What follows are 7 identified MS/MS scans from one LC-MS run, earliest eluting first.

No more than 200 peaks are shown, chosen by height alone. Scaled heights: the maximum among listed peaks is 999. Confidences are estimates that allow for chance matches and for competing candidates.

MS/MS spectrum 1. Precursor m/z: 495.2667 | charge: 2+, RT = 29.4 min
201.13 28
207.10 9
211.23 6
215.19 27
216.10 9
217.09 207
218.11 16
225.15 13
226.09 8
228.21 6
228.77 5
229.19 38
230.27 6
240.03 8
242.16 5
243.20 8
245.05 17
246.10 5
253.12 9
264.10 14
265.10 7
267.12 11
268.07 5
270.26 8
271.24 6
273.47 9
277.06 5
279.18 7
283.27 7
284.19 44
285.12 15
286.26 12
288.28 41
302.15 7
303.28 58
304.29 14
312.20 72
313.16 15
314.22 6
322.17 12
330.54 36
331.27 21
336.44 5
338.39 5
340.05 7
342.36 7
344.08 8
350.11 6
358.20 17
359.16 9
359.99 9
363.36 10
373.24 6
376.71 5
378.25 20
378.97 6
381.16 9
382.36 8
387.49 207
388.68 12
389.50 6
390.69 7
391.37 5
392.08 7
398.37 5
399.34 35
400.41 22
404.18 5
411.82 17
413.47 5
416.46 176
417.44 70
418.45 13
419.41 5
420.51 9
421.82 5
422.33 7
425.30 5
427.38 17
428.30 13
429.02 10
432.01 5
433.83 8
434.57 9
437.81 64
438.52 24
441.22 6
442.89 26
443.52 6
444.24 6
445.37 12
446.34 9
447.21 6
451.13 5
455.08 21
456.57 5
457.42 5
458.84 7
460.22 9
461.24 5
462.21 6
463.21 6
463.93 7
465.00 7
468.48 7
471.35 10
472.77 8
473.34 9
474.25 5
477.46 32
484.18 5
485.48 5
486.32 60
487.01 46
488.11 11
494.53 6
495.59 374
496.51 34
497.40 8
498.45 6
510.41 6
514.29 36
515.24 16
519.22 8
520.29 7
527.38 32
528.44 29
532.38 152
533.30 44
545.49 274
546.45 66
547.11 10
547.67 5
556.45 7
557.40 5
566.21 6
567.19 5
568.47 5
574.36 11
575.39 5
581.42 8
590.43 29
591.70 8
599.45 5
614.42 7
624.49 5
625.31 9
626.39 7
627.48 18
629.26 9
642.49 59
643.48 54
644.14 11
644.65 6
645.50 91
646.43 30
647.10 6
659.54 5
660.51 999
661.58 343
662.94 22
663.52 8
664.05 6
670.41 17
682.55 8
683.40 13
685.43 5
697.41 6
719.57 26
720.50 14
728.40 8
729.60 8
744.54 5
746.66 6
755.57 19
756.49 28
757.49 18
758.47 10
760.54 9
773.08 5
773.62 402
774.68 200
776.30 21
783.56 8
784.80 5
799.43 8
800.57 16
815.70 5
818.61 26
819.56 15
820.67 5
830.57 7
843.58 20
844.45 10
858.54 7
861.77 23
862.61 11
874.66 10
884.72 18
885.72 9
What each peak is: 303.28 [y2 +RK], 416.46 [y3 +L], 545.49 [y4 +E], 660.51 [y5 +D], 773.62 [y6 +I], 387.49 [y6++], 217.09 [b2 +DT], 399.34 [y3-NH3], 527.38 [y4-H2O], 642.49 [y5-H2O], 756.49 [y6-NH3], 312.20 [b3-H2O], 661.58 [y5 M+1], 757.49 [y6-NH3 M+1], 774.68 [y6 M+1]
Ranked matches: {"DTIDELRK": "almost certain, 99%"}
PTMs: none | Precursor error: -0.1 ppm | Backbone bonds with an ion: 5 of 7 | Measured neutral mass: 988.519 Da | Stretches of unproven order: D1-T2, R7-K8

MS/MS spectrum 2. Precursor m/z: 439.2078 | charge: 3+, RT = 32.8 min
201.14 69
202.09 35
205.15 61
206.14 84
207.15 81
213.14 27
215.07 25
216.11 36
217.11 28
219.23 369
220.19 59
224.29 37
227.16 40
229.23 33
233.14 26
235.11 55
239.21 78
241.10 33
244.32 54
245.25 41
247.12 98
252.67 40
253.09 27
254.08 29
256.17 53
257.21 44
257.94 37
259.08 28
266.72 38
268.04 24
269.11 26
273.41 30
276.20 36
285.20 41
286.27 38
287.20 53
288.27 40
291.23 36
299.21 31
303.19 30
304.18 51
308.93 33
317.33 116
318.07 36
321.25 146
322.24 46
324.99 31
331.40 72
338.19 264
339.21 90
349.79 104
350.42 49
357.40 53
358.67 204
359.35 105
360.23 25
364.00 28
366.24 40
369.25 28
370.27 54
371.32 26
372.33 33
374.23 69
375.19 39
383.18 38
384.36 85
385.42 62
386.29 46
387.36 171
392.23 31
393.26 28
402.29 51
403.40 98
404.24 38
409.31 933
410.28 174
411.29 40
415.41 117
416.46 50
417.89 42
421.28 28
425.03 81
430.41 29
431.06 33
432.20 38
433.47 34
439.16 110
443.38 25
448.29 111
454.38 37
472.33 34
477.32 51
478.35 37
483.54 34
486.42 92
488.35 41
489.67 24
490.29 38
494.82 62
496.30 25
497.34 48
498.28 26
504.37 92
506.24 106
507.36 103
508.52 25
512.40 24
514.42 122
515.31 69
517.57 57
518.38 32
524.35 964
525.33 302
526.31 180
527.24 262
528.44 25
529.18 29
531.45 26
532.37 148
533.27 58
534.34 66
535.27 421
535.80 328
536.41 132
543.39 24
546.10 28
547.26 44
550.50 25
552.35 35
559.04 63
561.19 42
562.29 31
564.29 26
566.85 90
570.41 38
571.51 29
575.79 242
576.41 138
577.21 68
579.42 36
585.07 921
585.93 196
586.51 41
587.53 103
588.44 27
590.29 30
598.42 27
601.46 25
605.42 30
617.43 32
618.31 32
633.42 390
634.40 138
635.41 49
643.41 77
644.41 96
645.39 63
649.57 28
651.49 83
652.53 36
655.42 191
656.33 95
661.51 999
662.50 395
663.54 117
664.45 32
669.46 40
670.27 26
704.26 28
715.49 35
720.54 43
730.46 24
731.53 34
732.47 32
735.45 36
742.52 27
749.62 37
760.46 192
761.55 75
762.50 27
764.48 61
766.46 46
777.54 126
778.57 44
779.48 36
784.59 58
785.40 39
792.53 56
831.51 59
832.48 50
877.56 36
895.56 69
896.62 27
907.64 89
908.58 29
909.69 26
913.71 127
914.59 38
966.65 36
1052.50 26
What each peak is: 338.19 [y2 +YR], 409.31 [y3 +A], 524.35 [y4 +D], 655.42 [y5 +M], 535.27 [y8++ +REE], 585.07 [y9++ +V], 247.12 [b2 +FV], 403.40 [b3 +R], 532.37 [b4 +E], 661.51 [b5 +E], 792.53 [b6 +M], 321.25 [y2-NH3], 514.42 [b4-H2O], 219.23 [a2], 504.37 [a4], 404.24 [b3 M+1], 410.28 [y3 M+1], 525.33 [y4 M+1], 533.27 [b4 M+1], 656.33 [y5 M+1], 662.50 [b5 M+1]
Ranked matches: {"FVREEMDAYR": "almost certain, 99%"}
PTMs: none | Precursor error: -0.8 ppm | Backbone bonds with an ion: 8 of 9 | Measured neutral mass: 1314.602 Da | Stretches of unproven order: Y9-R10

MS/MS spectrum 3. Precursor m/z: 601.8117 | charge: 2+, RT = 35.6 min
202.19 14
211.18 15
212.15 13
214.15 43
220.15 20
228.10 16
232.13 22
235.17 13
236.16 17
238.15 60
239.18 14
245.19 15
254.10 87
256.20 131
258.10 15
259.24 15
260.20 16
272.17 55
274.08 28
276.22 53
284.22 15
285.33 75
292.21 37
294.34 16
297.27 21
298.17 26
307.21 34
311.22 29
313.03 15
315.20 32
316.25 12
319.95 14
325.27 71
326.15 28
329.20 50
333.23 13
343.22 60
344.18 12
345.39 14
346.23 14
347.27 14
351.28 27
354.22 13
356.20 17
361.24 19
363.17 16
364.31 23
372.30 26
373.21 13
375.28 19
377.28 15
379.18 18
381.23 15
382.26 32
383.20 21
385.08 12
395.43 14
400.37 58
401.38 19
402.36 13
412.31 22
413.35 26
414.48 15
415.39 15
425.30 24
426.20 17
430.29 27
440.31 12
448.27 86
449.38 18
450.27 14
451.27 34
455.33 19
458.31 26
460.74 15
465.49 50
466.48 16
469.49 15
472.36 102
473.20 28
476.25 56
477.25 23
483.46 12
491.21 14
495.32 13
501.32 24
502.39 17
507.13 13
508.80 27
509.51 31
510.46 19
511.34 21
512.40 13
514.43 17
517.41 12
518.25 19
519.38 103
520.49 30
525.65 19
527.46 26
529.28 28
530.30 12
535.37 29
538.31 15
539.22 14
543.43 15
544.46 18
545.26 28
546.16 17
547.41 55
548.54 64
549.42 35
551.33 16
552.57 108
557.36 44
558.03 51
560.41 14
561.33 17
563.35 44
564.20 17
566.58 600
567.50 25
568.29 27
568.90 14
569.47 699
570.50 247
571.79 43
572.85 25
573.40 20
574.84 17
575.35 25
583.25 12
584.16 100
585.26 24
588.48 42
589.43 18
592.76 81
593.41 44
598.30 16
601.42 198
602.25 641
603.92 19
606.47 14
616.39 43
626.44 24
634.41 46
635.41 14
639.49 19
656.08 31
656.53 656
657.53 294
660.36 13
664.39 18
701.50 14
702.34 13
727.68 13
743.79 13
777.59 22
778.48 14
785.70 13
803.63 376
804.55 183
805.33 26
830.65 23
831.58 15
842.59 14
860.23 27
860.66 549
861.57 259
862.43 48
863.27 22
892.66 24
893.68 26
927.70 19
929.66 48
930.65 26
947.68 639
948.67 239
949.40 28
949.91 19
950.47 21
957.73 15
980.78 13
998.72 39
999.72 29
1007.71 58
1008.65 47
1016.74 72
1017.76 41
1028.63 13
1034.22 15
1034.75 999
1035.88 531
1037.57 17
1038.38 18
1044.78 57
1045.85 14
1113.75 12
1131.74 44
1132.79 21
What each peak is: 276.22 [y2 +TR], 472.36 [y4 +PV], 569.47 [y5 +P], 656.53 [y6 +S], 803.63 [y7 +F], 860.66 [y8 +G], 947.68 [y9 +S], 1034.75 [y10 +S], 1131.74 [y11 +P], 566.58 [y11++], 256.20 [b3 +APS], 343.22 [b4 +S], 400.37 [b5 +G], 547.41 [b6 +F], 634.41 [b7 +S], 552.57 [y5-NH3], 929.66 [y9-H2O], 1016.74 [y10-H2O], 325.27 [b4-H2O], 382.26 [b5-H2O], 616.39 [b7-H2O], 372.30 [a5], 519.38 [a6], 592.76 [prec-H2O++], 401.38 [b5 M+1], 473.20 [y4 M+1], 570.50 [y5 M+1], 635.41 [b7 M+1], 657.53 [y6 M+1], 804.55 [y7 M+1], 861.57 [y8 M+1], 948.67 [y9 M+1], 1017.76 [y10-H2O M+1], 1035.88 [y10 M+1], 1132.79 [y11 M+1]
Ranked matches: {"APSSGFSPPVTR": "almost certain, 99%"}
PTMs: none | Precursor error: -0.2 ppm | Backbone bonds with an ion: 9 of 11 | Measured neutral mass: 1201.609 Da | Stretches of unproven order: P9-V10, T11-R12

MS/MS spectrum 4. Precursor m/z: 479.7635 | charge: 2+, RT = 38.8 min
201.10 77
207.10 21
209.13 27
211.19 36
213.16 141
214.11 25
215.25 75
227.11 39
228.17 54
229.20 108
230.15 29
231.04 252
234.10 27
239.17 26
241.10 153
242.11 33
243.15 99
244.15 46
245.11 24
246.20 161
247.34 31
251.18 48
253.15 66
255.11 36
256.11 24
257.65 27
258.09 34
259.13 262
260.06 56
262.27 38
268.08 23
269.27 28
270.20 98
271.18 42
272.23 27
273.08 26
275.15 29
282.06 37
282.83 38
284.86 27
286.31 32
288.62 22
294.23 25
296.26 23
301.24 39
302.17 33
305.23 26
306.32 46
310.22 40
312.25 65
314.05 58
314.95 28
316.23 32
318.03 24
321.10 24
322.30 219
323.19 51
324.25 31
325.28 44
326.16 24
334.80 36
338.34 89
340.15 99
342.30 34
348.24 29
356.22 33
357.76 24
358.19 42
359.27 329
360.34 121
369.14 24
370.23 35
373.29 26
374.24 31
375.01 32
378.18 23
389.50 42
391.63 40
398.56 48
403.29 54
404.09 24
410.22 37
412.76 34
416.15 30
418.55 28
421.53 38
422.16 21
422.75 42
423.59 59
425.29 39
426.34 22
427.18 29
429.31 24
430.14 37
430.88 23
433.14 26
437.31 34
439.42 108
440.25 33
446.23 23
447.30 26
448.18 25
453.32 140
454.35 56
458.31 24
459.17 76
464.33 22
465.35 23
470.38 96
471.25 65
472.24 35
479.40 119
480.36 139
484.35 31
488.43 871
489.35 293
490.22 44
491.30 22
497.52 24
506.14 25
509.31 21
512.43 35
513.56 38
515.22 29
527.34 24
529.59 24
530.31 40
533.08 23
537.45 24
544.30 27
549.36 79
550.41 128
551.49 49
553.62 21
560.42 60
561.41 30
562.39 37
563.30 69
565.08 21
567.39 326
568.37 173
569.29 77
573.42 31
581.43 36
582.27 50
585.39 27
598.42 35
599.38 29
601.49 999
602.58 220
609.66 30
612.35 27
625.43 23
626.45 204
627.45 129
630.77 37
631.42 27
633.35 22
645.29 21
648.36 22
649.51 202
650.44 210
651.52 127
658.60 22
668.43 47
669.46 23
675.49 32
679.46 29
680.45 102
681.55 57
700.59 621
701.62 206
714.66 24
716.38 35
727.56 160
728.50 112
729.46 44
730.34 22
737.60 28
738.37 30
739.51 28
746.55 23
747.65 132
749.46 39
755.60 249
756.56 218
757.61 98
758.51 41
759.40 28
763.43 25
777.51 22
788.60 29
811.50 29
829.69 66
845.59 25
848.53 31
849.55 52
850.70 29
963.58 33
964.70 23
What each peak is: 246.20 [y2 +AR], 359.27 [y3 +I], 488.43 [y4 +E], 601.49 [y5 +I], 700.59 [y6 +V], 259.13 [b2 +EE], 358.19 [b3 +V], 229.20 [y2-NH3], 470.38 [y4-H2O], 241.10 [b2-H2O], 340.15 [b3-H2O], 453.32 [b4-H2O], 454.35 [b4-H2O M+1], 489.35 [y4 M+1], 602.58 [y5 M+1], 701.62 [y6 M+1]
Ranked matches: {"EEVIEIAR": "almost certain, 99%"}
PTMs: none | Precursor error: -0.7 ppm | Backbone bonds with an ion: 5 of 7 | Measured neutral mass: 957.512 Da | Stretches of unproven order: A7-R8

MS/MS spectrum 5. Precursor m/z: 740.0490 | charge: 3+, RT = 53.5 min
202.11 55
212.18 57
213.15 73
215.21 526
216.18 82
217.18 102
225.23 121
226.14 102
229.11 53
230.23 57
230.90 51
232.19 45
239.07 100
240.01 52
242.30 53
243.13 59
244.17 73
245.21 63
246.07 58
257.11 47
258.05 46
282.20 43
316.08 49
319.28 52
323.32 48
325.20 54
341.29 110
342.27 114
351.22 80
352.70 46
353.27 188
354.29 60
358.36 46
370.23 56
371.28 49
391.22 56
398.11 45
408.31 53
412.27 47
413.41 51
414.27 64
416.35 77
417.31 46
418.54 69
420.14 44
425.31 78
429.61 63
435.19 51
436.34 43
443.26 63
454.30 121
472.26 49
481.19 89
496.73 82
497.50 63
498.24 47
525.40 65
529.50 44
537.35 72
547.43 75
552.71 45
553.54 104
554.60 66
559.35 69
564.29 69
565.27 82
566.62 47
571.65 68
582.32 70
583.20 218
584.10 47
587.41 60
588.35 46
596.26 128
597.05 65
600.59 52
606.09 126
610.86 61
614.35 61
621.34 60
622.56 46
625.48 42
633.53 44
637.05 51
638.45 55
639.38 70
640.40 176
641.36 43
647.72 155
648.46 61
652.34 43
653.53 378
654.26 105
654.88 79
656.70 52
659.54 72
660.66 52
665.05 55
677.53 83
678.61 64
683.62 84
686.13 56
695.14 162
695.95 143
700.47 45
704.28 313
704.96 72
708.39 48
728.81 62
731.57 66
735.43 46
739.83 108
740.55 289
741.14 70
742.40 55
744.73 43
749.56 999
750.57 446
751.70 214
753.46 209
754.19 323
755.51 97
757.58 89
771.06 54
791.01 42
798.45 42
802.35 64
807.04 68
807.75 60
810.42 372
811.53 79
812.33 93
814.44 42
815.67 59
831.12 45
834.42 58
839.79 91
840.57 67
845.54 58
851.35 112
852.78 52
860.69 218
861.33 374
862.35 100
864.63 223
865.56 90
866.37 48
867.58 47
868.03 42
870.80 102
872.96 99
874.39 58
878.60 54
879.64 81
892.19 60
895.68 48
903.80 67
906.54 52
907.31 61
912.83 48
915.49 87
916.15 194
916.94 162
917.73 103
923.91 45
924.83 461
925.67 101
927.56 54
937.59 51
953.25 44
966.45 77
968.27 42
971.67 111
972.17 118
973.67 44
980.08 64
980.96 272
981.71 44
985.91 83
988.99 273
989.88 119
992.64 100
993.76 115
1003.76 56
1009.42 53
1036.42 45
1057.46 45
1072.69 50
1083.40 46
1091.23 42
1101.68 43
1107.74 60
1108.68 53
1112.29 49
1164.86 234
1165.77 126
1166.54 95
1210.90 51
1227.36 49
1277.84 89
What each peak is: 319.28 [y3 +GSR], 565.27 [y5 +FV], 749.56 [y7 +PS], 864.63 [y8 +D], 992.64 [y9 +K], 1107.74 [y10 +D], 1164.86 [y11 +G], 583.20 [y11++], 1277.84 [y12 +I], 704.28 [y13++ +E], 753.46 [y14++ +V], 810.42 [y15++ +L], 860.69 [y16++ +T], 924.83 [y17++ +Q], 988.99 [y18++ +Q], 225.23 [b2-H2O], 353.27 [b3-H2O], 215.21 [a2], 750.57 [y7 M+1], 865.56 [y8 M+1], 1108.68 [y10 M+1], 1165.77 [y11 M+1]
Ranked matches: {"EIQQTLVEIGDKDPSFVGSR": "almost certain, 99%"}
PTMs: none | Precursor error: -1.2 ppm | Backbone bonds with an ion: 14 of 19 | Measured neutral mass: 2217.125 Da | Stretches of unproven order: E1-I2, P14-S15, F16-V17, G18-R20

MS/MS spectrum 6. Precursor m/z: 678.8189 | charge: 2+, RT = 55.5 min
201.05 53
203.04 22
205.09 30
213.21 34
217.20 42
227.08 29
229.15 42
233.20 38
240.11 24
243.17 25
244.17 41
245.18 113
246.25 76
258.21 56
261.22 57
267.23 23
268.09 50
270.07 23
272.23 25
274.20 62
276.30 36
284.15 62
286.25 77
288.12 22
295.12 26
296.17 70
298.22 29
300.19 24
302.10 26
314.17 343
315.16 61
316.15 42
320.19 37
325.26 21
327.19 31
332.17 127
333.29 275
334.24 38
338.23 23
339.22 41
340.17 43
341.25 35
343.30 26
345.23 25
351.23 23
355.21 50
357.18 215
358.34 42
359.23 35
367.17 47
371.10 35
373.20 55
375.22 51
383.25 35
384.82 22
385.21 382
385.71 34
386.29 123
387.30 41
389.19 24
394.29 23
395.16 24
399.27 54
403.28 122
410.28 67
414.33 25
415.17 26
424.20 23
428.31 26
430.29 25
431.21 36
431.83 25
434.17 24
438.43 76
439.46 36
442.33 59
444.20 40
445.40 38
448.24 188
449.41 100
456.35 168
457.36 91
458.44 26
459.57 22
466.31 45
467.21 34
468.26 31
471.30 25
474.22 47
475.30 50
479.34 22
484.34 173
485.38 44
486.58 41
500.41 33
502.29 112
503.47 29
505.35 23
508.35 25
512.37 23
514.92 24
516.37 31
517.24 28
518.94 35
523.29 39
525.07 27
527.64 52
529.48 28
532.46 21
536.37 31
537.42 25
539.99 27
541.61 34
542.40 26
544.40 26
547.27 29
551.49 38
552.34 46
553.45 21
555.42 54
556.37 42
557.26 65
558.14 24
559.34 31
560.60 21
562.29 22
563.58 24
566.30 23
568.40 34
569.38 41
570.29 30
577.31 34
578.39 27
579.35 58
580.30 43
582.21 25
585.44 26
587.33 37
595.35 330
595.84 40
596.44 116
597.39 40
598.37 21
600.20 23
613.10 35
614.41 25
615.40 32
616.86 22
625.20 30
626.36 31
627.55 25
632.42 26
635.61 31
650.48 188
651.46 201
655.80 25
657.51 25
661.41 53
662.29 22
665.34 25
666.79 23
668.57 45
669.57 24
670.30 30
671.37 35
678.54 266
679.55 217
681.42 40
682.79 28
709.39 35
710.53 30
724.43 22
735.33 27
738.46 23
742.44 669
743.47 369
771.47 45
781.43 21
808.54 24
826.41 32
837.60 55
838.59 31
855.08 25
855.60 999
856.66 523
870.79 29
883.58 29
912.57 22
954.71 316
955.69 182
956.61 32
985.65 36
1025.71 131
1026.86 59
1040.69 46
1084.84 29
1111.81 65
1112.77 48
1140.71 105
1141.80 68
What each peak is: 276.30 [y2 +EK], 333.29 [y3 +G], 448.24 [y4 +D], 595.35 [y5 +F], 742.44 [y6 +F], 855.60 [y7 +L], 954.71 [y8 +V], 1025.71 [y9 +A], 1140.71 [y10 +D], 217.20 [b2 +ES], 332.17 [b3 +D], 403.28 [b4 +A], 502.29 [b5 +V], 615.40 [b6 +L], 314.17 [b3-H2O], 385.21 [b4-H2O], 484.34 [b5-H2O], 375.22 [a4], 485.38 [b5-H2O M+1], 503.47 [b5 M+1], 743.47 [y6 M+1], 856.66 [y7 M+1], 955.69 [y8 M+1], 1026.86 [y9 M+1], 1141.80 [y10 M+1]
Ranked matches: {"ESDAVLFFDGEK": "almost certain, 99%"}
PTMs: none | Precursor error: -0.9 ppm | Backbone bonds with an ion: 9 of 11 | Protein match: (thale cress) hypothetical protein (At1g71080, A0A178WMK6) | Measured neutral mass: 1355.623 Da | Stretches of unproven order: E1-S2, E11-K12

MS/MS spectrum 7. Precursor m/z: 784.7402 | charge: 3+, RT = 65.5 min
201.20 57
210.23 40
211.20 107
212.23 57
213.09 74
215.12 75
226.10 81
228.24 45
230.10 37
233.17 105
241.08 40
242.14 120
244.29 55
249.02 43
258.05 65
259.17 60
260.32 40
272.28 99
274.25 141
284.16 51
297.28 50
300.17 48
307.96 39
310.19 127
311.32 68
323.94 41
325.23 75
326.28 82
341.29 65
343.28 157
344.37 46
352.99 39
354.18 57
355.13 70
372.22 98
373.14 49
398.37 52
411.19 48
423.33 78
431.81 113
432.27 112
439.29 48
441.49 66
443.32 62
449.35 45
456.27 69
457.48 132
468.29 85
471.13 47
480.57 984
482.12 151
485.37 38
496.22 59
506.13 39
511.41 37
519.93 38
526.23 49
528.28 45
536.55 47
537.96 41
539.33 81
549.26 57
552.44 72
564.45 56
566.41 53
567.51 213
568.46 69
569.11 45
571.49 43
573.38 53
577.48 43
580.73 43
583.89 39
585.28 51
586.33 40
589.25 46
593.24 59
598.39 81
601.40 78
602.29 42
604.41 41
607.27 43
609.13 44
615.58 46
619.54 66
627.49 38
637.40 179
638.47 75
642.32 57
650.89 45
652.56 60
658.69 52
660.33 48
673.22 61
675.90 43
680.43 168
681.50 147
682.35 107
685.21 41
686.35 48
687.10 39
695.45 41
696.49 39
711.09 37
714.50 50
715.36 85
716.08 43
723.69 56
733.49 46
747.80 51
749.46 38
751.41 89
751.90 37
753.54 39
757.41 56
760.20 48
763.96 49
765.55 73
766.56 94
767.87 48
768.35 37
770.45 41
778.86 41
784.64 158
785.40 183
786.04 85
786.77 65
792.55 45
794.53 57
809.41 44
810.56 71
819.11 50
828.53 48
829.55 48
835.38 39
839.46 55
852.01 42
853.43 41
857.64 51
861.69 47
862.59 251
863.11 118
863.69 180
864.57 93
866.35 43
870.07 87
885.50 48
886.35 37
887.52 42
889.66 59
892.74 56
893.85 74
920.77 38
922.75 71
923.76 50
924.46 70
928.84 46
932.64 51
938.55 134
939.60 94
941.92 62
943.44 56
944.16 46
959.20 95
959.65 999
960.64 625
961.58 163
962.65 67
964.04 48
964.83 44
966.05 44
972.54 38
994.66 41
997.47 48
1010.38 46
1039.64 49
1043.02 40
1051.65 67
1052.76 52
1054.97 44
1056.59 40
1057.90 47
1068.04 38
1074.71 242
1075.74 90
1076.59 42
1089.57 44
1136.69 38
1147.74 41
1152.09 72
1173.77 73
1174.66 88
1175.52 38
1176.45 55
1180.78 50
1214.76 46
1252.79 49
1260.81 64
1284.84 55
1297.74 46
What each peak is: 274.25 [y2 +VR], 566.41 [y4 +YE], 637.40 [y5 +A], 765.55 [y6 +Q], 862.59 [y7 +P], 431.81 [y7++], 959.65 [y8 +P], 480.57 [y8++], 1074.71 [y9 +D], 1173.77 [y10 +V], 468.29 [b5], 567.51 [b6 +V], 680.43 [b7 +I], 938.55 [b9 +EE], 1051.65 [b10 +I], 568.46 [b6 M+1], 638.47 [y5 M+1], 939.60 [b9 M+1], 960.64 [y8 M+1], 1052.76 [b10 M+1], 1075.74 [y9 M+1]
Ranked matches: {"AGEPLVIEEIQVDPPQAYEVR": "almost certain, 99%"}
PTMs: none | Precursor error: -0.9 ppm | Backbone bonds with an ion: 13 of 20 | Measured neutral mass: 2351.199 Da | Stretches of unproven order: A1-L5, Y18-E19, V20-R21

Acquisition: The sample was prepared from Arabidopsis thaliana. Sample details: genotype: DCS4 overexpression (Flag tag); treatment: immunoprecipitation bait DCS4 (Flag tag). Protein cleavage by trypsin. The spectra come from Orbitrap Fusion, and fragmentation was by HCD. Low-resolution MS/MS; allow 0.5 m/z on fragment masses.